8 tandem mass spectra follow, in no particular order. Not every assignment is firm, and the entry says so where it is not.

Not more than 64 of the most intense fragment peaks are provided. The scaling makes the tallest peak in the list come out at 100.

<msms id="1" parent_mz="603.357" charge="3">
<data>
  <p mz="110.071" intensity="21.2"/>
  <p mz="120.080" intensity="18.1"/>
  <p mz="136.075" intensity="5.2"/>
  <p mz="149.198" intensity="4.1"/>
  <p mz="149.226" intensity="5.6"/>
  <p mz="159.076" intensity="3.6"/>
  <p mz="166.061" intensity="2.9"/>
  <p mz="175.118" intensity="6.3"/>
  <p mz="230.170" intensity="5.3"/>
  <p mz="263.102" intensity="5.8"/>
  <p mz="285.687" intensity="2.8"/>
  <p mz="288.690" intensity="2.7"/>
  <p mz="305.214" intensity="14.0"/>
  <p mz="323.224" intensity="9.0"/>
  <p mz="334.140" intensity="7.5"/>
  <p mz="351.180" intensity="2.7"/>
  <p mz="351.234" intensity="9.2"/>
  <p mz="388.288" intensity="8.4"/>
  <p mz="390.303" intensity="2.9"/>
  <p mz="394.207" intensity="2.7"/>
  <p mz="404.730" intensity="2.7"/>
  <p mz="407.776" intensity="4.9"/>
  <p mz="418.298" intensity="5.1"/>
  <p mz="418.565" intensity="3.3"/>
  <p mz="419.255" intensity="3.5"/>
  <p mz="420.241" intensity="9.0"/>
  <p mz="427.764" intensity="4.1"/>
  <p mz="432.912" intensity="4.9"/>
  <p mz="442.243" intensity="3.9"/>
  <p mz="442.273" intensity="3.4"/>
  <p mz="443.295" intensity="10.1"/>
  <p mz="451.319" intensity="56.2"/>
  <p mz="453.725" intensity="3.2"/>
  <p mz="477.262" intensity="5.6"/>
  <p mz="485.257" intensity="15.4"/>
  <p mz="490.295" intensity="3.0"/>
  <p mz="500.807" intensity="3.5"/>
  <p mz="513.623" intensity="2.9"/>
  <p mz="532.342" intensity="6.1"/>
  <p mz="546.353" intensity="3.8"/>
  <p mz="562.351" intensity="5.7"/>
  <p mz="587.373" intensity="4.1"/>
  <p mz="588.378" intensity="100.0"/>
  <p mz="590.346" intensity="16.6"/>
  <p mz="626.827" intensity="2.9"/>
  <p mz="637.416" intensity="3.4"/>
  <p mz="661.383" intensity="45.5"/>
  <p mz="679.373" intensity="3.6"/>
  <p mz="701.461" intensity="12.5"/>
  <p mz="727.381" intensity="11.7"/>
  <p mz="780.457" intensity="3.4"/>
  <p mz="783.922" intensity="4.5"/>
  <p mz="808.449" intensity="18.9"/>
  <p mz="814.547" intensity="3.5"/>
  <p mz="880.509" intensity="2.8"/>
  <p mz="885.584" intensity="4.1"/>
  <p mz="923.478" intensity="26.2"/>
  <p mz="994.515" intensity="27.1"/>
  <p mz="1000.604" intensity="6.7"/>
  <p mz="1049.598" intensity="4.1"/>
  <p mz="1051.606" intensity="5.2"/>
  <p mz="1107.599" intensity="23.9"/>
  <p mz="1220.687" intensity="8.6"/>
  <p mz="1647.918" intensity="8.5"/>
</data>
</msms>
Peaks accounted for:
110.071 imm H
120.080 imm F
263.102 FN[Deamidated] internal
305.214 intact tag
334.140 AFN[Deamidated] internal
351.234 y3++
407.776 y4++
420.241 b1
443.295 y5++
451.319 y1
477.262 b2
500.807 y6++
562.351 a3
588.378 y2
590.346 b3
661.383 b4
679.373 b10++
701.461 y3
780.457 a5
808.449 b5
814.547 y4
885.584 y5
923.478 b6
994.515 b7
1000.604 y6
1107.599 b8
1220.687 b9
Sequence: [TMTpro]-DGLAFN[Deamidated]ALIHK[TMTpro] (0.99)
Modifications: a TMTpro tag on the N-terminus, deamidation on N6 and a TMTpro tag on K11 | Cleavages seen: 10 of 10

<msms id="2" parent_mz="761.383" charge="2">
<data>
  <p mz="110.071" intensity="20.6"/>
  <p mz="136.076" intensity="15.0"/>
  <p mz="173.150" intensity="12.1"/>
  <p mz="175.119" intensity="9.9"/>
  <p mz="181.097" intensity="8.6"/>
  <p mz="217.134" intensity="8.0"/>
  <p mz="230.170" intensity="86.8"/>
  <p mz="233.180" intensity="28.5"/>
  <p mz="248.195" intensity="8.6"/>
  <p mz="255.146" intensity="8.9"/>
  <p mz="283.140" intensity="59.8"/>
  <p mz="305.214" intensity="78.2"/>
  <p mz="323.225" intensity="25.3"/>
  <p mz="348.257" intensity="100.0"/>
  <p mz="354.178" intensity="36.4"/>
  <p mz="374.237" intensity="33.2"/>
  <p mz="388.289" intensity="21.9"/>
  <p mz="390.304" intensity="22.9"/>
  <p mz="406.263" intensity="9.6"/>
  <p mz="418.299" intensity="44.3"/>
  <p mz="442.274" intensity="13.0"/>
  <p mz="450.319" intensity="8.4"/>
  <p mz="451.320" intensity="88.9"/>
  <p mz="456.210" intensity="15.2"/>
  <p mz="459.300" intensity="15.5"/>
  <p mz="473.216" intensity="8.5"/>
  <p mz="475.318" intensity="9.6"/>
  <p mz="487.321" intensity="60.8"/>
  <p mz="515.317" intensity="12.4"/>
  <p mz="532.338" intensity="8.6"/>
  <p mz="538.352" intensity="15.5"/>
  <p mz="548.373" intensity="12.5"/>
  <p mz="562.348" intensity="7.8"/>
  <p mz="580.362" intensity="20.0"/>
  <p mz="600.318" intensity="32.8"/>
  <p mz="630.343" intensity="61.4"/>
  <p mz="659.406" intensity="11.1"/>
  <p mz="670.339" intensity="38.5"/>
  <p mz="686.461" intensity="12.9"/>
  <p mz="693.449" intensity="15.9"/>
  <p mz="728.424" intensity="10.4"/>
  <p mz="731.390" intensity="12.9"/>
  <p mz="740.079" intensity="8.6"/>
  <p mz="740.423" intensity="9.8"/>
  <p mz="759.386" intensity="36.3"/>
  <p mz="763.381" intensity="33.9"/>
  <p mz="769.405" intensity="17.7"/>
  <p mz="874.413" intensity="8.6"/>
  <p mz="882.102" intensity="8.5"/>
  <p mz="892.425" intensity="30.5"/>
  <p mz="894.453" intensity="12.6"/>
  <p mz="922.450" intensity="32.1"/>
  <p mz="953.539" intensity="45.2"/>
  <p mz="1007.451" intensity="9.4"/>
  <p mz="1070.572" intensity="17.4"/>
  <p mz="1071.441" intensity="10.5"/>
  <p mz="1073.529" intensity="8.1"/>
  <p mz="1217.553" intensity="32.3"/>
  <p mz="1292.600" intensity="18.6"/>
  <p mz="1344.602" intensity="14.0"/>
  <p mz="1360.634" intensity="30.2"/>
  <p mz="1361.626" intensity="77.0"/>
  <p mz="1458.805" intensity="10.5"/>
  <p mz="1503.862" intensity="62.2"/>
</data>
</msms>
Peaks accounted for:
136.076 imm Y
305.214 intact tag
451.320 y1
487.321 a2
515.317 b2
600.318 y2
630.343 b3
731.390 a4
759.386 b4
763.381 y3
874.413 y4-H2O
892.425 y4
894.453 a5
922.450 b5
1007.451 y5
1071.441 b6
Sequence: [+304.2071]-E[-18.0106]VDEYC[+45.9877]K[+304.2071] (0.40)

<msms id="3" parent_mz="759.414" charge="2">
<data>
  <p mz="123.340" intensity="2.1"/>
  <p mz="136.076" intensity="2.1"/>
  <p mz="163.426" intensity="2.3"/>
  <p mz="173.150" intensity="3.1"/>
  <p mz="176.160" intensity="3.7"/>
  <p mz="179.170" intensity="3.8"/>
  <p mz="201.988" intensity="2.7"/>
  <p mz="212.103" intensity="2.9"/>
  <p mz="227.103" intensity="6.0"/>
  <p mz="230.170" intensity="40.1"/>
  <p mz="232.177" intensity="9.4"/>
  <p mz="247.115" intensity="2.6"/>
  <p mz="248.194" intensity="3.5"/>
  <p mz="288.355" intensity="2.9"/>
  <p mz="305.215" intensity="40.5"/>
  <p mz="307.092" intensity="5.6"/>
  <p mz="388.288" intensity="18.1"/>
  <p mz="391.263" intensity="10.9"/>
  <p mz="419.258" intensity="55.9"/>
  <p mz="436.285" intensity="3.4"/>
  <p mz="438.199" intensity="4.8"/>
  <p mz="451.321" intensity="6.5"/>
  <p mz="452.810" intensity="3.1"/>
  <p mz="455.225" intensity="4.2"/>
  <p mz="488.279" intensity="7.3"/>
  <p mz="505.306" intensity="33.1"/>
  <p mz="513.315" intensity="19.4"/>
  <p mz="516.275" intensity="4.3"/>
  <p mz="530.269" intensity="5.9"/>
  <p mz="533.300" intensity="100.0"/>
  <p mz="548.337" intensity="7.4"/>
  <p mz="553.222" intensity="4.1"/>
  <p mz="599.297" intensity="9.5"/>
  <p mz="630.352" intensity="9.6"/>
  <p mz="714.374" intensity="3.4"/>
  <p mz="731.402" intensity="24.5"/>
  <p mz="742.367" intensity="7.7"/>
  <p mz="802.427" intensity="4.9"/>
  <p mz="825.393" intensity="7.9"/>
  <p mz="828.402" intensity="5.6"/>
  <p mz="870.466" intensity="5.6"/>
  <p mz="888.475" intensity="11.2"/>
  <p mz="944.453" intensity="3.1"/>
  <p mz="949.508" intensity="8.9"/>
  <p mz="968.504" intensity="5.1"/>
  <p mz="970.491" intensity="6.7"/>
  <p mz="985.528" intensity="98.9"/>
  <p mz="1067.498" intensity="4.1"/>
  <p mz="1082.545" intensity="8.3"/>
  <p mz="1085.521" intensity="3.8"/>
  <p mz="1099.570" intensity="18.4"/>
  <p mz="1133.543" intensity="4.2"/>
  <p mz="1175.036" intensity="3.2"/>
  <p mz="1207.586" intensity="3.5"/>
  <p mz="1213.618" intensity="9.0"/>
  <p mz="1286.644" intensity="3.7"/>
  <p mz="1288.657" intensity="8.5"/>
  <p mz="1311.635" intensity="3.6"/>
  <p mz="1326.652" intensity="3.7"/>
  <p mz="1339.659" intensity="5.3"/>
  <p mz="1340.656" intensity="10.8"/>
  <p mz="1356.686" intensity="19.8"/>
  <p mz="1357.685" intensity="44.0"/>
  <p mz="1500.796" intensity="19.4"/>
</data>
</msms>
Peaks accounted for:
305.215 intact tag
391.263 a1
419.258 b1
451.321 y1
505.306 a2
516.275 b2-NH3
533.300 b2
968.504 y5-NH3
985.528 y5
1067.498 b6
1082.545 y6-NH3
1099.570 y6
Sequence: [TMTpro]-NNESQW[Trp->Kynurenin]K[TMTpro] (0.75)

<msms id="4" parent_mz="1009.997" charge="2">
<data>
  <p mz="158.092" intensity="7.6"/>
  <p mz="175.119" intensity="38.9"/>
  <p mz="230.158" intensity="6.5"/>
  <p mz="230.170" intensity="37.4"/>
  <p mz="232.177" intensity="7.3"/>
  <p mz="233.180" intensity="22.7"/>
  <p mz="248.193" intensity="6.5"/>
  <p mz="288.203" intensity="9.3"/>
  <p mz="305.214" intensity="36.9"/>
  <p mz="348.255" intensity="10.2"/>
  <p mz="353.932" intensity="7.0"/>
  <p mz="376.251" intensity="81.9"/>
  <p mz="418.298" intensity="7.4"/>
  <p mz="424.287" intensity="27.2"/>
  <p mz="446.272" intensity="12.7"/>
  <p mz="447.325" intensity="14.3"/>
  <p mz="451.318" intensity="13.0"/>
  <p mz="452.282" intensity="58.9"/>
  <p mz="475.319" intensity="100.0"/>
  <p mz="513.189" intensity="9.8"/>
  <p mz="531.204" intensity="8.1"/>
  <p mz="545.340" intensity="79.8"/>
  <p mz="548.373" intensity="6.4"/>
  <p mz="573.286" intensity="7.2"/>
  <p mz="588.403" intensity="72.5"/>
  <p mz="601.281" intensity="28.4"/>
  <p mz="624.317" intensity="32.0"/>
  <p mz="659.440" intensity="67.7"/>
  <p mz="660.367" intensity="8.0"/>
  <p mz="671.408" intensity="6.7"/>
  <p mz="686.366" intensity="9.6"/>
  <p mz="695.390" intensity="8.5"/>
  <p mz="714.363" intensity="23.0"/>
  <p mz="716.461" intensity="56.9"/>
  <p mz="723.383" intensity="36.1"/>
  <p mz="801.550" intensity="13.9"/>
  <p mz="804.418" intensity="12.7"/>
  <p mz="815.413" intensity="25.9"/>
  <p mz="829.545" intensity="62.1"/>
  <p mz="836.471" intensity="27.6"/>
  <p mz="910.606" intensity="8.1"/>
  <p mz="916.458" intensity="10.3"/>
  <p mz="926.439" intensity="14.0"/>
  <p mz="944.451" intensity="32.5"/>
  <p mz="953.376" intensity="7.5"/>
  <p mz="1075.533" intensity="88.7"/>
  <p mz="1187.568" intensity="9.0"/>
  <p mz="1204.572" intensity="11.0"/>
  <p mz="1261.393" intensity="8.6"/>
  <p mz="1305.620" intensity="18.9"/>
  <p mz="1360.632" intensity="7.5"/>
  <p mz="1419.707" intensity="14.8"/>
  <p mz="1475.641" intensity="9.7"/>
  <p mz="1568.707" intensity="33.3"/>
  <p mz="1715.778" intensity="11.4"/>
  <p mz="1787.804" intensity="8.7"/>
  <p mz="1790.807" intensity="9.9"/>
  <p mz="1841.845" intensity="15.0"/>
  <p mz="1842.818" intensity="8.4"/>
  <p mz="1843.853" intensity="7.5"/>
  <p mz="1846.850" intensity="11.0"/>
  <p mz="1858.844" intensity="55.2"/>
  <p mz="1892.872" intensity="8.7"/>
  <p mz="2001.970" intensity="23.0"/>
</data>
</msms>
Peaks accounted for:
158.092 y1-NH3
175.119 y1
288.203 y2
305.214 intact tag
424.287 a1
446.272 y4
452.282 b1
531.204 PSSGSD internal
545.340 y5
573.286 a2
601.281 b2
660.367 y6
686.366 a3
714.363 b3
804.418 y8
815.413 b4
916.458 a5
926.439 b5-H2O
944.451 b5
1075.533 y11
1204.572 y12
1305.620 y13
Sequence: [+304.2071]-FC[+45.9877]LTEPSSGSDVASIR (0.90)

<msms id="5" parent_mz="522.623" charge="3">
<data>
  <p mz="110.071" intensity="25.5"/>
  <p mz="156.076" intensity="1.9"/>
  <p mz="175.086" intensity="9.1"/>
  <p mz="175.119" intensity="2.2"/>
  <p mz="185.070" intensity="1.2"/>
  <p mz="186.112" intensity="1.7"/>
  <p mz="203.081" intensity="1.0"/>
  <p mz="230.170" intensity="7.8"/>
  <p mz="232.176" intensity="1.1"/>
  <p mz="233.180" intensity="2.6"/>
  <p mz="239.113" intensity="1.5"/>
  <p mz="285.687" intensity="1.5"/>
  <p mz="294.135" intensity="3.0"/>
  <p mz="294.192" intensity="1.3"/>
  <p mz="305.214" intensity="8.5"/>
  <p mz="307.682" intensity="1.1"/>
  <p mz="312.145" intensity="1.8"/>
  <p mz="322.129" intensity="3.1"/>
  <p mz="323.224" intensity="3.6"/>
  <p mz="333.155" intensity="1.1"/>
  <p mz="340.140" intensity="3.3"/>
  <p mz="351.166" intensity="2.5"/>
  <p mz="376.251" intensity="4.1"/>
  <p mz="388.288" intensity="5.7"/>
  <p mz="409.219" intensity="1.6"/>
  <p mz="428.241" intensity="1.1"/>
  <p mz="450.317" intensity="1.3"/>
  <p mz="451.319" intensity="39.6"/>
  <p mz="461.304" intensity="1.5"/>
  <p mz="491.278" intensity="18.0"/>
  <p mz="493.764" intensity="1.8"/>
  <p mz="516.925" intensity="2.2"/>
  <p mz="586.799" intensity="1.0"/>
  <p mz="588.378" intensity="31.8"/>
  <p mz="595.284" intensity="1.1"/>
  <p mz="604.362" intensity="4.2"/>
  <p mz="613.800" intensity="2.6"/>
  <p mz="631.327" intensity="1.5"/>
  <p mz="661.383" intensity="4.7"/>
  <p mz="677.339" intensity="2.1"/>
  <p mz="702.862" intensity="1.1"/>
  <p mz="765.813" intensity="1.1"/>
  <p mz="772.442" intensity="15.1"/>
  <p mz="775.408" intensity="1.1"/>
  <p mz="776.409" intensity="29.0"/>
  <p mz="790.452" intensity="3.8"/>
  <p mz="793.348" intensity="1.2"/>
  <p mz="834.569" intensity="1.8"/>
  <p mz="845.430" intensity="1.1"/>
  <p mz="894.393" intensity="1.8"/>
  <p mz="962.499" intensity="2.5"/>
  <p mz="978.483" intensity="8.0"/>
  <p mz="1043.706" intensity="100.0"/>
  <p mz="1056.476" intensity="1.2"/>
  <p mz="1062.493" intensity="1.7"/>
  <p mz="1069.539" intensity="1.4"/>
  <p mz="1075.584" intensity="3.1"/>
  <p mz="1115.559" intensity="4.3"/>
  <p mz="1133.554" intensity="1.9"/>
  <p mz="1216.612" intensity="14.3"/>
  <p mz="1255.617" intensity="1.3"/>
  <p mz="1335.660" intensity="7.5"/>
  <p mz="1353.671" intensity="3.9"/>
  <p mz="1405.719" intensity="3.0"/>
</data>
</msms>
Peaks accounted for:
110.071 imm H
305.214 intact tag
312.145 W[Oxidation]H-CO internal
340.140 W[Oxidation]H internal
376.251 b1
451.319 y1
491.278 b2
586.799 y7-H2O++
588.378 y2
604.362 b3
661.383 b4
772.442 y3-H2O
776.409 b5
790.452 y3
962.499 y5
978.483 b6
1075.584 y6
Sequence: [TMTpro]-ADLGDW[Oxidation]HK[TMTpro] (0.75)

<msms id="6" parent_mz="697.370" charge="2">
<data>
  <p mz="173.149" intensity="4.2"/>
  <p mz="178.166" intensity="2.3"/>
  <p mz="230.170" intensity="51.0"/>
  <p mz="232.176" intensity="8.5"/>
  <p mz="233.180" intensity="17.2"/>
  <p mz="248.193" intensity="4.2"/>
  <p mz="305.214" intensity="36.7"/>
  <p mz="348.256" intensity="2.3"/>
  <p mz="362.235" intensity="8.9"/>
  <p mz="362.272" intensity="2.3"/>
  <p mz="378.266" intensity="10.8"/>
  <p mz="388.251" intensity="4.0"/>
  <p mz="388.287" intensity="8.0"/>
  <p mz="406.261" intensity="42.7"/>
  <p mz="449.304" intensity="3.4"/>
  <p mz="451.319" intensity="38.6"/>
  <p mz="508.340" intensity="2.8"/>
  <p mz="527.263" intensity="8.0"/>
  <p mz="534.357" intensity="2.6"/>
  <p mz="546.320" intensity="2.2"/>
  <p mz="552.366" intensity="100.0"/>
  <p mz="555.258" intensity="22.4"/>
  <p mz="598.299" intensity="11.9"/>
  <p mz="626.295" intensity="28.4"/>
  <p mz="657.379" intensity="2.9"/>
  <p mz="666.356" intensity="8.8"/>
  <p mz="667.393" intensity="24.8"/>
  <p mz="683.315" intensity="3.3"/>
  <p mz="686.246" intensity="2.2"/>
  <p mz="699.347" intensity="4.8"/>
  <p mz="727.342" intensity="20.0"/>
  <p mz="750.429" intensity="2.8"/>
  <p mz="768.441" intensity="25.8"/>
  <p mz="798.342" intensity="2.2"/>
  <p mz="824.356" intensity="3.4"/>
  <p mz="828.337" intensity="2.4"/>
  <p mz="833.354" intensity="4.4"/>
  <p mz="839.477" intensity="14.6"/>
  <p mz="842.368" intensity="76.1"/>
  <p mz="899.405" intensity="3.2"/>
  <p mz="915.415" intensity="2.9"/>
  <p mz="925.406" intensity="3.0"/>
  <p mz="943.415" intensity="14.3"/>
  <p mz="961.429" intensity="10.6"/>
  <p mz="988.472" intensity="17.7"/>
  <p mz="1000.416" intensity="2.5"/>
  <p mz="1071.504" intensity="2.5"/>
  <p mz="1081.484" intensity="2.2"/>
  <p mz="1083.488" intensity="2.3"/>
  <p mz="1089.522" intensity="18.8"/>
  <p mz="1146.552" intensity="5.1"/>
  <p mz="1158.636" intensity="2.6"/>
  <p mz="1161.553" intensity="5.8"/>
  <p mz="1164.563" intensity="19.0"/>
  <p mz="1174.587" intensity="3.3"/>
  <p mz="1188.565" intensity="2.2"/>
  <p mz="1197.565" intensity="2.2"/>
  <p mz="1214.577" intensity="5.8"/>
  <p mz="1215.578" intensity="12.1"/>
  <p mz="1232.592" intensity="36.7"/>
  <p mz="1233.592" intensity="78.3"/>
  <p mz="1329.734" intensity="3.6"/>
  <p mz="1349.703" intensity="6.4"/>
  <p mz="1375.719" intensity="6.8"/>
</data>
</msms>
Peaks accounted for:
305.214 intact tag
378.266 a1
406.261 b1
451.319 y1
527.263 a2
534.357 y2-H2O
552.366 y2
555.258 b2
598.299 a3
626.295 b3
667.393 y3
699.347 a4
727.342 b4
750.429 y4-H2O
768.441 y4
824.356 b5-H2O
839.477 y5
842.368 b5
915.415 a6
925.406 b6-H2O
943.415 b6
988.472 y6
Sequence: [+304.2071]-TC[+45.9877]ATDTK[+304.2071] (0.90)

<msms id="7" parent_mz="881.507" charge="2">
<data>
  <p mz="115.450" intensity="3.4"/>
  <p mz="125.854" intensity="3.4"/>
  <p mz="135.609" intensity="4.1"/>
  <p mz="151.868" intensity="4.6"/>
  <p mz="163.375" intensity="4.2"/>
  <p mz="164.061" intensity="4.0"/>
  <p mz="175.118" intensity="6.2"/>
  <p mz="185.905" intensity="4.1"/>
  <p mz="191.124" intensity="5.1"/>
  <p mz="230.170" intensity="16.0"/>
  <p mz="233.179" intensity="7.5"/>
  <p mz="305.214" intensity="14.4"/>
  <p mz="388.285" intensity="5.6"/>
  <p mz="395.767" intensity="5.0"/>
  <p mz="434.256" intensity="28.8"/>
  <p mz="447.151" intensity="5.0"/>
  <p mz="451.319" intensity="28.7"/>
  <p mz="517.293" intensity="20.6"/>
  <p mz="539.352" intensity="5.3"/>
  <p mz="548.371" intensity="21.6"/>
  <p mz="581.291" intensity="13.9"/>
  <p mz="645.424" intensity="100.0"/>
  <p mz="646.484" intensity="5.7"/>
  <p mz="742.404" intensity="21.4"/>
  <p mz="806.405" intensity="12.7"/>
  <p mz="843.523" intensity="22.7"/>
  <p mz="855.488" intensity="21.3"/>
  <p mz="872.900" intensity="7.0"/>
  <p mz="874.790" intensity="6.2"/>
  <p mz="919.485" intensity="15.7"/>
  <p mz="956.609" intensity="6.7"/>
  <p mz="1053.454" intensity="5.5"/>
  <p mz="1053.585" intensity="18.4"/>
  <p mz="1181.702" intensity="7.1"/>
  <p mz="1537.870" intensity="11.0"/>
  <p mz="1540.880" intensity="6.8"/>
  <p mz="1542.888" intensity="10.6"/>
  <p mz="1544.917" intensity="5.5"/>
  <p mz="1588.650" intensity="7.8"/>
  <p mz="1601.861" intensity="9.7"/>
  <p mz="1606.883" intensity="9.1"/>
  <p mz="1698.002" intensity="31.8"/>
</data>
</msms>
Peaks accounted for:
305.214 intact tag
434.256 b1
451.319 y1
517.293 b2-CH4SO
548.371 y2
581.291 b2
645.424 y3
742.404 b4-CH4SO
806.405 b4
843.523 y5
855.488 b5-CH4SO
919.485 b5
956.609 y6
1053.585 b7-CH4SO
Sequence: [TMTpro]-EM[Oxidation]PQLPTPPK[TMTpro] (0.99)
Modifications: a TMTpro tag on the N-terminus, oxidation on M2 and a TMTpro tag on K10 | Cleavages seen: 7 of 9

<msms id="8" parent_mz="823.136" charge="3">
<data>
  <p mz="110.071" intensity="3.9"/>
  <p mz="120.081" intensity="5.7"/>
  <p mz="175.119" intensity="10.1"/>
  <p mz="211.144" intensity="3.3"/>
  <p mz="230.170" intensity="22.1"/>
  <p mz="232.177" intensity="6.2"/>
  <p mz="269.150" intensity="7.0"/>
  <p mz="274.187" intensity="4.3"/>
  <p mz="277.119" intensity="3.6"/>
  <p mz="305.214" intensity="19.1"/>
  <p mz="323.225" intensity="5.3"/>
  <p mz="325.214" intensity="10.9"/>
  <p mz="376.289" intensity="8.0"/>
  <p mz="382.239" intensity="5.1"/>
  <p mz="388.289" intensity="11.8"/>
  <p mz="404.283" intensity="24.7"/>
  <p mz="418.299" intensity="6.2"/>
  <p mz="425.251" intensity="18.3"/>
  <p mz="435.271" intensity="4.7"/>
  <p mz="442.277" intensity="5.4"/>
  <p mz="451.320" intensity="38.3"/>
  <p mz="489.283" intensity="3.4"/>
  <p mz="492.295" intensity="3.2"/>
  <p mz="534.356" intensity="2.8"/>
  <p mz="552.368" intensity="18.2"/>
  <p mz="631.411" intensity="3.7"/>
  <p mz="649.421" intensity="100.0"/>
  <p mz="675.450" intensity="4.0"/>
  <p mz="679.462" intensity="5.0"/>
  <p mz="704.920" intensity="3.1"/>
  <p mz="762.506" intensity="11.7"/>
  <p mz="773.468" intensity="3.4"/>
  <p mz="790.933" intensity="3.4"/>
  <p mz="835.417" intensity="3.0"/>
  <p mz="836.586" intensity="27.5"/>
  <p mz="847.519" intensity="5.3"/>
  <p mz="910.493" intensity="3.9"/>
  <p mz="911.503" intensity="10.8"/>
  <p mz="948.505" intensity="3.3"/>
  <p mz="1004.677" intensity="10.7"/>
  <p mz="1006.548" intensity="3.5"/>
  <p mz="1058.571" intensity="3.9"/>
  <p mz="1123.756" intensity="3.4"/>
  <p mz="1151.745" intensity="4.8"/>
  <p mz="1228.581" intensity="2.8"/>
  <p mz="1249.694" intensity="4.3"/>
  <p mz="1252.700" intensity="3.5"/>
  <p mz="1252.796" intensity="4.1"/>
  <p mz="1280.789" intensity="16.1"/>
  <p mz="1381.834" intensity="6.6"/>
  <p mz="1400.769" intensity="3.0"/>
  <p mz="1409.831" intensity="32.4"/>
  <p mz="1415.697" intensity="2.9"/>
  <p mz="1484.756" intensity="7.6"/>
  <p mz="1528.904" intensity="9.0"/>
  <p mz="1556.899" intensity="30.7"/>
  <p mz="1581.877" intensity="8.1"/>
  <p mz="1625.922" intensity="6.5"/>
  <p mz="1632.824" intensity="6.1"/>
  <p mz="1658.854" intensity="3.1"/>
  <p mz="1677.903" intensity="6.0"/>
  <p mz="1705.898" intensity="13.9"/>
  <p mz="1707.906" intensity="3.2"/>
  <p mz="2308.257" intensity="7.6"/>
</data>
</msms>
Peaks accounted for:
120.081 imm F
211.144 LP internal
277.119 FE internal
305.214 intact tag
325.214 y3++
376.289 a1
404.283 b1
451.320 y1
534.356 y2-H2O
552.368 y2
631.411 y3-H2O
649.421 y3
762.506 y4
836.586 b2
911.503 y5
1004.677 b4
1058.571 y6
1123.756 a5
1151.745 b5
1252.796 a6
1280.789 b6
1381.834 a7
1409.831 b7
1528.904 a8
1556.899 b8
1677.903 a9
1705.898 b9
Sequence: [+304.2071]-VK[+304.2071]PAFEEFC[+45.9877]LPTK[+304.2071] (0.90)

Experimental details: The sample is from Mus musculus. The proteins had been digested by trypsin. The spectra were recorded on Orbitrap Fusion Lumos.